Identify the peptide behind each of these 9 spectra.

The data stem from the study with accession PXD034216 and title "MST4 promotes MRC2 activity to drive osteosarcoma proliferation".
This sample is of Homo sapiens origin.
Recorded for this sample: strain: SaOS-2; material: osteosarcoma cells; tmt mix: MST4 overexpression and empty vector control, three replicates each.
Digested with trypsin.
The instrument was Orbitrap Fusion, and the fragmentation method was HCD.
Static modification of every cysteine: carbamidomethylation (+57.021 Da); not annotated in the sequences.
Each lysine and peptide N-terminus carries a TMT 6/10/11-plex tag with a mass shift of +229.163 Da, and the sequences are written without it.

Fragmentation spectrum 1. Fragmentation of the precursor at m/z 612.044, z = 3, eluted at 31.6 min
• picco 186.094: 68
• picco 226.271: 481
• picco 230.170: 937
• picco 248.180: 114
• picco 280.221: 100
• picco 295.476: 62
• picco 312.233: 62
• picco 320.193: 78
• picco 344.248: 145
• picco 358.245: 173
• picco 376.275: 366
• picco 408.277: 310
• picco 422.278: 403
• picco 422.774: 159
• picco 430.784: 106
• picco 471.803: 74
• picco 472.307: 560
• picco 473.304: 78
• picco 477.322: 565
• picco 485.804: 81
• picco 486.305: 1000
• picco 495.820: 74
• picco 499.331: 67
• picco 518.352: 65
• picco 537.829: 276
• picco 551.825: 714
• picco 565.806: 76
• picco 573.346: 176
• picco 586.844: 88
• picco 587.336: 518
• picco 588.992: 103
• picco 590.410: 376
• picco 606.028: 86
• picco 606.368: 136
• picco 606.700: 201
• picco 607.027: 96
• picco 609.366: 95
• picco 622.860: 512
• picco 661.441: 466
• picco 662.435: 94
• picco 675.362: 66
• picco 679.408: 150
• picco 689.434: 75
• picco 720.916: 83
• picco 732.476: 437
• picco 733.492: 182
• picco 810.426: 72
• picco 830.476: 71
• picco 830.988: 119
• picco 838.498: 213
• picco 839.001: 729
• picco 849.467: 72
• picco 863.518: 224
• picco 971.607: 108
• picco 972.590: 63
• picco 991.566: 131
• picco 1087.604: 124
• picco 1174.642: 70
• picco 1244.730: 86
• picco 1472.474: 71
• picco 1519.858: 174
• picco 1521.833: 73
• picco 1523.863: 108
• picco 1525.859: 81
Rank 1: KQQQMAALTK - near certain, 99%
Chemical formula: C72[13C]12H147N18[15N]3O21S; Cleavages seen: 8 of 9; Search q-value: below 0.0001; Taxon: Homo sapiens; Observed mass: 1833.110 Da
Peak identities: b4 2+ = 486.305; tag ion = 230.170; b5 2+ = 551.825; y2 = 477.322; b6 2+ = 587.336; b7 2+ = 622.860; y4 = 661.441; y5 = 732.476; b3 2+ = 422.278; y3 = 590.410; y1 = 376.275; y6 = 863.518; precursor-NH3 3+ M+1 = 606.700; b2 2+ = 358.245; b8 2+ = 679.408; precursor-NH3 3+ = 606.368; y7 = 991.566; b4 = 971.607; b7 = 1244.730; b9-H2O 2+ = 720.916

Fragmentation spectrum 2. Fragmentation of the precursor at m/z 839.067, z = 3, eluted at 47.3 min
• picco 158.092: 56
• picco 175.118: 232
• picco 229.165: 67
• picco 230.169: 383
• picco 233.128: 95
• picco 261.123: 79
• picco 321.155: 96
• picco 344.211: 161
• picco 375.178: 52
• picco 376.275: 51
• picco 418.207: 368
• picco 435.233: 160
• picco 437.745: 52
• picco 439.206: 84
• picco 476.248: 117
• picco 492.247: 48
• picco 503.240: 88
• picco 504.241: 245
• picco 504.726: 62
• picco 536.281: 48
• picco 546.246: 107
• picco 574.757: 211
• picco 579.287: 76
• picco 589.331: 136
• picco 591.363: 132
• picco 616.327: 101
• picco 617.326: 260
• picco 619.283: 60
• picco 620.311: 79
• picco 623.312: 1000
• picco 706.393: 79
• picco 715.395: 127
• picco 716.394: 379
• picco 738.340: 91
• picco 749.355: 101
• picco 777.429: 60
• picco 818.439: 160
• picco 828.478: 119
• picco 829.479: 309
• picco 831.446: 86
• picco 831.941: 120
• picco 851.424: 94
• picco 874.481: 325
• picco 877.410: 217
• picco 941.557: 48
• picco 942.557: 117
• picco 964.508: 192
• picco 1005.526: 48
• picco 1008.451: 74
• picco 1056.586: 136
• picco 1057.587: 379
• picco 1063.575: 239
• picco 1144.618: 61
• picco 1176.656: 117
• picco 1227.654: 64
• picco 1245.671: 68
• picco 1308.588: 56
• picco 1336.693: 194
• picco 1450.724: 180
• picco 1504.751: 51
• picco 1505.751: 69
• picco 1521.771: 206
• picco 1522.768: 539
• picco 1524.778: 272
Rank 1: MMQEQMTGAAMAMPADTNK - very likely, 90%
Chemical formula: C97[13C]8H177N25[15N]2O33S5; Cleavages seen: 12 of 18; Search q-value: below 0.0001; Taxon: Homo sapiens; Observed mass: 2514.179 Da
Peak identities: tag ion = 230.169; y6 = 874.481; b5 = 877.410; y3 = 591.363; b4 = 749.355; y4 = 706.393; b3 = 620.311; b6 = 1008.451; y5 = 777.429; b10 = 1308.588; y6 2+ = 437.745; y1 = 376.275; b2 = 492.247; y7 = 1005.526

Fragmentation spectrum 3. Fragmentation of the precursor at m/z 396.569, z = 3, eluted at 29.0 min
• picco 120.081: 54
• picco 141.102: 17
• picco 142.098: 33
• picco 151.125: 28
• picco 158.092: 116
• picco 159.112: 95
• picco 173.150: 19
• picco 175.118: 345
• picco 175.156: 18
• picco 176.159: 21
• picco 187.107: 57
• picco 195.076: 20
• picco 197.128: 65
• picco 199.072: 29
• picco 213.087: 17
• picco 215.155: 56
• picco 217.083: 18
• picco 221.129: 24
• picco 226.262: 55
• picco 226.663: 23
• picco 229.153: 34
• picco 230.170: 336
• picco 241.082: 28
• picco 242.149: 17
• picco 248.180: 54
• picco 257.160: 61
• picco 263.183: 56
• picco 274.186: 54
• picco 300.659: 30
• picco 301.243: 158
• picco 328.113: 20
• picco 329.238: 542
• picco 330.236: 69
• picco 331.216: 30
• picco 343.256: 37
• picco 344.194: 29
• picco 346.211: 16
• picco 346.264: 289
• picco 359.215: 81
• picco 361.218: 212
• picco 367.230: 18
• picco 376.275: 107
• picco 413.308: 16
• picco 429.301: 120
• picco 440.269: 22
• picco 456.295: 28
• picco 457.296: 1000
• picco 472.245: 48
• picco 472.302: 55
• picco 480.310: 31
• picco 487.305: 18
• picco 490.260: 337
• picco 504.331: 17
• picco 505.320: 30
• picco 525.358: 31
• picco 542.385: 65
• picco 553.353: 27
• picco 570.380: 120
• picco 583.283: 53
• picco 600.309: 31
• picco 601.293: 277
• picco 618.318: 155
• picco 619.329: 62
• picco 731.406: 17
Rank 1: VQIQESVR - near certain, 99%
Chemical formula: C48[13C]4H91N14[15N]O16; Cleavages seen: 7 of 7; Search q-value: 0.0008; Taxon: Homo sapiens; Observed mass: 1186.685 Da
Peak identities: b2 = 457.296; b1 = 329.238; y1 = 175.118; y4 = 490.260; tag ion = 230.170; y5-NH3 = 601.293; y3 = 361.218; a1 = 301.243; y5 = 618.318; b3 = 570.380; a2 = 429.301; y1-NH3 = 158.092; SV-CO internal = 159.112; a3 = 542.385; y2-NH3 = 257.160; SV internal = 187.107; y2 = 274.186; y5-H2O = 600.309; y5-H2O 2+ = 300.659; ES-H2O internal = 199.072; y3-NH3 = 344.194; b3-NH3 = 553.353; b2-NH3 = 440.269; ES internal = 217.083; QI internal = 242.149; y6 = 731.406

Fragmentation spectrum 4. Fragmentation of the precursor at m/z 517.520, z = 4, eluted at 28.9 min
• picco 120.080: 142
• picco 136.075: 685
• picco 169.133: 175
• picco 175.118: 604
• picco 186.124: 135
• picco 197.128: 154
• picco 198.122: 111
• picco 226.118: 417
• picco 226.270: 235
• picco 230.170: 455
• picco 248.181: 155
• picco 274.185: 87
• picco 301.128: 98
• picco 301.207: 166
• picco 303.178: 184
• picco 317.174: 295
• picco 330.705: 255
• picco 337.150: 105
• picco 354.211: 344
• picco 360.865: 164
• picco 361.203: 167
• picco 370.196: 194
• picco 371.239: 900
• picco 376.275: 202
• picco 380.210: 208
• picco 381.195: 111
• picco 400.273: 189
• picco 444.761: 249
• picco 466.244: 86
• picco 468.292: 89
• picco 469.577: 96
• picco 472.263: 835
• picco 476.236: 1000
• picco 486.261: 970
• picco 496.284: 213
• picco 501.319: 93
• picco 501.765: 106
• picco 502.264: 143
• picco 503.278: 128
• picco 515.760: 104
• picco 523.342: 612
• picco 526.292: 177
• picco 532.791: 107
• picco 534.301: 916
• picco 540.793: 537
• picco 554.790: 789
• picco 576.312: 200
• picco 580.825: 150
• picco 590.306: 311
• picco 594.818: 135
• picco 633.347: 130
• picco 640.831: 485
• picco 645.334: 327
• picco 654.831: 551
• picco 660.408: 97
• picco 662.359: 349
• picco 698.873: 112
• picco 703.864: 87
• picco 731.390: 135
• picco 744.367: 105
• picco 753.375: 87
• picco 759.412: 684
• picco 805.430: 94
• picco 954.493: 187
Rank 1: MDERPIHAEPQYPVR - near certain, 99%
Chemical formula: C88[13C]4H144N25[15N]O26S; Cleavages seen: 11 of 14; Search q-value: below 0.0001; Taxon: Homo sapiens; Observed mass: 2066.051 Da
Peak identities: b2 = 476.236; b6 2+ = 486.261; y4 = 534.301; y3 = 371.239; b7 2+ = 554.790; Y immonium = 136.075; y6 = 759.412; y1 = 175.118; b9 2+ = 654.831; tag ion = 230.170; PQ internal = 226.118; y5 = 662.359; y3-NH3 = 354.211; y5-NH3 = 645.334; b8 2+ = 590.306; ERPI internal = 496.284; y6 2+ = 380.210; b7 3+ = 370.196; b6-NH3 = 954.493; PV-CO internal = 169.133; PV internal = 197.128; y3 2+ = 186.124; PQ-CO internal = 198.122; b4 2+ = 381.195; y2 = 274.185

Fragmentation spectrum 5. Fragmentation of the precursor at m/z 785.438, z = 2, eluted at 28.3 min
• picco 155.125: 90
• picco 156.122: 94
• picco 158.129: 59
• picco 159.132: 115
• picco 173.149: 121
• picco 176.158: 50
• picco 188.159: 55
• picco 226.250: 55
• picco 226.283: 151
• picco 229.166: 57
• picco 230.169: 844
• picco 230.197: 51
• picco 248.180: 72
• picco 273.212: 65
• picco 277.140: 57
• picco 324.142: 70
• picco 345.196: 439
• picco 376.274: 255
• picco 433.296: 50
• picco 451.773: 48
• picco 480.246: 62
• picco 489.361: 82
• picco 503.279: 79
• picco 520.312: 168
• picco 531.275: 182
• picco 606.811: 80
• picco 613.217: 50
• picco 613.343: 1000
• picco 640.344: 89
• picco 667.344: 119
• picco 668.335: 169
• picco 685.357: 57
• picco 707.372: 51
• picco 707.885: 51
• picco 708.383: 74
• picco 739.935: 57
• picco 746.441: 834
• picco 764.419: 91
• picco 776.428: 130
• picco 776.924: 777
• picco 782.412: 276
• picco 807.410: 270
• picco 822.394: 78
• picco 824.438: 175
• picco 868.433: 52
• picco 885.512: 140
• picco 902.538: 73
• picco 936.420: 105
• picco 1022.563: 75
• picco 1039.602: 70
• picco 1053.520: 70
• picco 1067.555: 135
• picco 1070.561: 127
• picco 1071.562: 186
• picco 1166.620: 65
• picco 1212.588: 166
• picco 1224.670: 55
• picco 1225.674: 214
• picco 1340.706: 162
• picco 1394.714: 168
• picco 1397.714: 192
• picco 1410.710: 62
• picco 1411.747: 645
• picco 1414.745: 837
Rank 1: DWHRPCLK - near certain, 99%
Chemical formula: C65[13C]8H114N18[15N]2O16S; Cleavages seen: 6 of 7; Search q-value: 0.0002; Taxon: Homo sapiens; Observed mass: 1568.861 Da
Peak identities: y7 2+ = 613.343; tag ion = 230.169; y4 = 746.441; precursor-NH3 2+ = 776.924; b1 = 345.196; b4-NH3 = 807.410; y1 = 376.274; y7 = 1225.674; b2 = 531.275; b4 = 824.438; b3 = 668.335; y6 2+ = 520.312; y5-NH3 = 885.512; precursor-H2O 2+ = 776.428; a3 = 640.344; y2 = 489.361; a2 = 503.279; y6-NH3 = 1022.563; y5 = 902.538; WH internal = 324.142; y6 = 1039.602; WHR internal = 480.246; y5 2+ = 451.773

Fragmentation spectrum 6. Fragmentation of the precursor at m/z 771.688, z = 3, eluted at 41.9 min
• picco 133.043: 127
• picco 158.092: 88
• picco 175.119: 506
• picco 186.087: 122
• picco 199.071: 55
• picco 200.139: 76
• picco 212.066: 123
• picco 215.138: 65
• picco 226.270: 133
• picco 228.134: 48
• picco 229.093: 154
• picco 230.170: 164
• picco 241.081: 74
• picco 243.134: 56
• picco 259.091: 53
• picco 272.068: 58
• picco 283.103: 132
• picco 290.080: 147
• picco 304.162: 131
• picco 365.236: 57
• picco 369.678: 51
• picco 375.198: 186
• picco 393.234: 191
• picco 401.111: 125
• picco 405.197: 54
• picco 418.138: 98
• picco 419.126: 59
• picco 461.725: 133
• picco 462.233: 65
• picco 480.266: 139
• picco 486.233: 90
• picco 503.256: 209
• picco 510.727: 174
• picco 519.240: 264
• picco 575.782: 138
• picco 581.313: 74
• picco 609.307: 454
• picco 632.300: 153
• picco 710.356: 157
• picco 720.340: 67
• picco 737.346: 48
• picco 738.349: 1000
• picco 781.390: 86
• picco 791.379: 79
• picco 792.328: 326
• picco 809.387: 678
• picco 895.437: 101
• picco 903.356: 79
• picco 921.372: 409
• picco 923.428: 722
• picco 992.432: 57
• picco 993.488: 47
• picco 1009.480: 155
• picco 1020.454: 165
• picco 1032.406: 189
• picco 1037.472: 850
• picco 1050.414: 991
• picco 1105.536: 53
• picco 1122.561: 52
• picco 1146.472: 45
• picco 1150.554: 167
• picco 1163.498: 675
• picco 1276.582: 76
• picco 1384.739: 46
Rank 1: YSEEANNLIEECEQAER - near certain, 99%
Chemical formula: C92[13C]4H150N25[15N]O38S; Cleavages seen: 16 of 16; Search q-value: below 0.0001; Taxon: Homo sapiens; Observed mass: 2312.042 Da
Peak identities: b4 = 738.349; y8 = 1050.414; b7 = 1037.472; b6 = 923.428; b5 = 809.387; y9 = 1163.498; y1 = 175.119; b3 = 609.307; y7 = 921.372; y6 = 792.328; y4 = 503.256; b1 = 393.234; y8-H2O = 1032.406; y3 = 375.198; b8 = 1150.554; b7-NH3 = 1020.454; tag ion = 230.170; a4 = 710.356; a7 = 1009.480; NN internal = 229.093; y5 = 632.300; EC internal = 290.080; b2 = 480.266; y2 = 304.162; C(cam) immonium = 133.043; AN internal = 186.087; a6 = 895.437; CEQ internal = 418.138; y4-NH3 = 486.233; y1-NH3 = 158.092; a5 = 781.390; b5-H2O = 791.379; y7-H2O = 903.356; NL-CO internal = 200.139; y10 = 1276.582; a3 = 581.313; EE-H2O internal = 241.081; b4-H2O = 720.340; IE-CO internal = 215.138; EC-H2O internal = 272.068; a1 = 365.236; IE internal = 243.134; EE internal = 259.091; a8 = 1122.561; NL internal = 228.134; y9-NH3 = 1146.472

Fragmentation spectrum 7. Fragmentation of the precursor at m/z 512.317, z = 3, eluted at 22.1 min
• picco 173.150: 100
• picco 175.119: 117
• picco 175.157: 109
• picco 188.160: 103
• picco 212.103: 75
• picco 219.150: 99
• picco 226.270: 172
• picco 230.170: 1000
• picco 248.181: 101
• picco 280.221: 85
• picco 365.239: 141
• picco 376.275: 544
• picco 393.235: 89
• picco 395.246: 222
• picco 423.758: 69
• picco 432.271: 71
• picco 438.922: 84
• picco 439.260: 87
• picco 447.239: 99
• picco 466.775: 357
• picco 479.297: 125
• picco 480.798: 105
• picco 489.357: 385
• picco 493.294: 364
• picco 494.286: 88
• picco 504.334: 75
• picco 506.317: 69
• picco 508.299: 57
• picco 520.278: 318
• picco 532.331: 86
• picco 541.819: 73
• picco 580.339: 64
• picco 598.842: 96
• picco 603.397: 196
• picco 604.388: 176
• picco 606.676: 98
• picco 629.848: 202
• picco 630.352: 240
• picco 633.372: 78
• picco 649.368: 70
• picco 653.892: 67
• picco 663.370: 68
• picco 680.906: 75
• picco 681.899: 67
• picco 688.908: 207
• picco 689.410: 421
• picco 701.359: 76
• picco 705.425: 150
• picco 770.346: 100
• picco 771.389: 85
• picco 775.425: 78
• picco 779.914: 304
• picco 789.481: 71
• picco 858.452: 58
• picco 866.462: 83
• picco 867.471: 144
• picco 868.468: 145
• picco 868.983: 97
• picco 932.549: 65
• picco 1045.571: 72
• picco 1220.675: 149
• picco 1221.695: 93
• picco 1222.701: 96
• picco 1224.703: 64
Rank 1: TKEDVQK - very likely, 85%
Chemical formula: C59[13C]12H122N13[15N]3O20; Cleavages seen: 3 of 6; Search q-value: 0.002; Taxon: Homo sapiens; Observed mass: 1533.929 Da
Peak identities: tag ion = 230.170; y1 = 376.275; b4 2+ = 466.775; y3 = 603.397; y2 = 504.334; precursor-H2O 3+ = 506.317; b4 = 932.549; b6 2+ = 580.339

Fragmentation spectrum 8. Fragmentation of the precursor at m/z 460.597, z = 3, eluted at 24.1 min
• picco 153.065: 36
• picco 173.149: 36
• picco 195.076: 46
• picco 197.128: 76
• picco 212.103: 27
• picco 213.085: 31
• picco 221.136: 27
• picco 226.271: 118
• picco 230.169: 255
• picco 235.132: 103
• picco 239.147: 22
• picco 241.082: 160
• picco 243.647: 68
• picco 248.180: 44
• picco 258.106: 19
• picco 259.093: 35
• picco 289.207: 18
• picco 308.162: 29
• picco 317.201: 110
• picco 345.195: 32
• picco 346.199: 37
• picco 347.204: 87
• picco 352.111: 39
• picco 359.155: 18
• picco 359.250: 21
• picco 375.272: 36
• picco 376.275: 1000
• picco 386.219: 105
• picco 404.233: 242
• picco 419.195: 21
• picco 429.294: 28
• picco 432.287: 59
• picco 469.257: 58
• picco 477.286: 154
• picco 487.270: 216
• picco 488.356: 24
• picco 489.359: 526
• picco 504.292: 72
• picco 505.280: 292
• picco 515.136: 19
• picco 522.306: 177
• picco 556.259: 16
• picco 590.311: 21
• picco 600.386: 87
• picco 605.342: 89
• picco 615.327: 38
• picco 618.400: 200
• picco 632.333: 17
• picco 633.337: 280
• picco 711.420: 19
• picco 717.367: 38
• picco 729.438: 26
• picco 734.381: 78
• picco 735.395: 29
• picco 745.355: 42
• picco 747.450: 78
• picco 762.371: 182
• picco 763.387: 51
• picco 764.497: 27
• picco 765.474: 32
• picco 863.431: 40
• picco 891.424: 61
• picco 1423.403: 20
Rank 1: SSTQEEIK - near certain, 99%
Chemical formula: C53[13C]8H104N12[15N]2O21; Cleavages seen: 7 of 7; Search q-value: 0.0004; Taxon: Homo sapiens; Observed mass: 1378.769 Da
Peak identities: y1 = 376.275; y2 = 489.359; b3 = 505.280; b4 = 633.337; tag ion = 230.169; b2 = 404.233; b3-H2O = 487.270; y3 = 618.400; EE-H2O internal = 241.082; a3 = 477.286; b1 = 317.201; b2-H2O = 386.219; a4 = 605.342; y3-H2O = 600.386; y4 = 747.450; b6 = 891.424; b5-NH3 = 745.355; a6 = 863.431; b4-H2O = 615.327; EE internal = 259.093; y4-H2O = 729.438; y1-NH3 = 359.250; QE internal = 258.106; a1 = 289.207; TQE internal = 359.155

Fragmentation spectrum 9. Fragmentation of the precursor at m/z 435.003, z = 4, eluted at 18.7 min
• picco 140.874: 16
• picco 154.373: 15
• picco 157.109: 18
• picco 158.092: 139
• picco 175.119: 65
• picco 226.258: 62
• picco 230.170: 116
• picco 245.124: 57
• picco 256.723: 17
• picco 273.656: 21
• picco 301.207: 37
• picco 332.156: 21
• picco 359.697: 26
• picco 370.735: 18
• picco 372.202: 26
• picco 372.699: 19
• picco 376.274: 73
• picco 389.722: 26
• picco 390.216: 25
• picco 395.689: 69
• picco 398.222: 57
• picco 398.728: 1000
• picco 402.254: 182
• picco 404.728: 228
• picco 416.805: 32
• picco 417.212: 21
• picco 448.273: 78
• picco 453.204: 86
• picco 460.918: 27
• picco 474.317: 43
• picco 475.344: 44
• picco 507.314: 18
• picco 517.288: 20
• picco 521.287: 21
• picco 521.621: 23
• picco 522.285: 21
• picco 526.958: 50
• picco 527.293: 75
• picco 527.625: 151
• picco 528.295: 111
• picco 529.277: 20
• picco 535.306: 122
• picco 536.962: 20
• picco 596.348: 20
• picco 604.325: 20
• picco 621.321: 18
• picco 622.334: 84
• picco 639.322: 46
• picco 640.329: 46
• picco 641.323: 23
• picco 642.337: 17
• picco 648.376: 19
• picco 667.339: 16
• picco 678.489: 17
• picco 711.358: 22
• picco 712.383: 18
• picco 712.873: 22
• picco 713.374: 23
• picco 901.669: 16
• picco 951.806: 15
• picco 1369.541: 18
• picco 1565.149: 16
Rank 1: RCEDDKVK - very likely, 90%
Chemical formula: C65[13C]12H132N17[15N]3O22S; Cleavages seen: 5 of 7; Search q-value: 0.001; Taxon: Homo sapiens; Observed mass: 1735.983 Da
Peak identities: tag ion = 230.170; b2-H2O = 528.295; b5 2+ = 453.204; y1 = 376.274; b4 2+ = 395.689; y2 = 475.344; y4 2+ = 474.317; y3 2+ = 416.805; b2 2+ = 273.656; y6 2+ = 596.348; b2-NH3 = 529.277